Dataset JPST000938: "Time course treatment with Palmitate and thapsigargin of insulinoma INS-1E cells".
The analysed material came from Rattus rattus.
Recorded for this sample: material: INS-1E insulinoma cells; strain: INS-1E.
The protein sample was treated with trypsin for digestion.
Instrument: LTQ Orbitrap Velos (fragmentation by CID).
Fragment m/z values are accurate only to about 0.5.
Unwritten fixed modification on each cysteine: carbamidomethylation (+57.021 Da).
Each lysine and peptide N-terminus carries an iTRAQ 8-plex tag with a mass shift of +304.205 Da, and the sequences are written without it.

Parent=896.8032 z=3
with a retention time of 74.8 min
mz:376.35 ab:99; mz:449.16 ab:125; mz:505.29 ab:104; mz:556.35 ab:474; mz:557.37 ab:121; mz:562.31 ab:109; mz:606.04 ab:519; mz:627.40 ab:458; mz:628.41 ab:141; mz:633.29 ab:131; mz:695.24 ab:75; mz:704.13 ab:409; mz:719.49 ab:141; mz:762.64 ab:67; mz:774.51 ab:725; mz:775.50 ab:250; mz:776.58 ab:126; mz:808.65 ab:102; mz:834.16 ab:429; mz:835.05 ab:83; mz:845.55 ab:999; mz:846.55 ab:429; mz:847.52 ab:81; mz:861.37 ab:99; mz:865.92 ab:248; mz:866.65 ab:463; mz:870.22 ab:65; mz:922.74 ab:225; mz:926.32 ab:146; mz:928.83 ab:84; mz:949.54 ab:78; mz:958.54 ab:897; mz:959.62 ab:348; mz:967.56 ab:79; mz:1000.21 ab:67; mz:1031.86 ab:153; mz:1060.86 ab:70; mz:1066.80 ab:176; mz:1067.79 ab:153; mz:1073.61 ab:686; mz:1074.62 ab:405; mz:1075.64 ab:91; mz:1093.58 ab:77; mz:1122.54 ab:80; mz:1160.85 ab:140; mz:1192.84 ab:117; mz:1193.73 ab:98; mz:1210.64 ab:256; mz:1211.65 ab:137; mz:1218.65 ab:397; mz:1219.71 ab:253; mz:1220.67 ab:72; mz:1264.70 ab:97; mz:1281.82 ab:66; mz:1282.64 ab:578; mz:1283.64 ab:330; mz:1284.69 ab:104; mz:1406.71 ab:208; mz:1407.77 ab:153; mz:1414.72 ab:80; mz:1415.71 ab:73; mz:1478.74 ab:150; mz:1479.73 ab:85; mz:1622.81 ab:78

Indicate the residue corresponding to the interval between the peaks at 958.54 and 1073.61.
Gap: 115.07 | Match: aspartate (D) | Residue mass: 115.03

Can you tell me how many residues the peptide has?
Number of residues: 22.

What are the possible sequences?
AETLM[Oxidation]TVTDPVHDIAFAPNLGR (0.99)

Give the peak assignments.
845.55: y8
958.54: y9
774.51: y7
1073.61: y10
1282.64: b9
606.04: y11++
556.35: y5
627.40: y6
846.55: y8 isotope
704.13: y13++
1074.62: y10 isotope
959.62: y9 isotope
1283.64: b9 isotope
1210.64: y11
775.50: y7 isotope
865.92: b13++
922.74: b14++
1406.71: y13
1407.77: y13 isotope
1031.86: b16++
1478.74: b11
719.49: b4
628.41: y6 isotope
1211.65: y11 isotope
557.37: y5 isotope
505.29: b2
808.65: b12++
861.37: y16++
376.35: b1
1264.70: b9-H2O
1479.73: b11 isotope
967.56: b6
1622.81: y15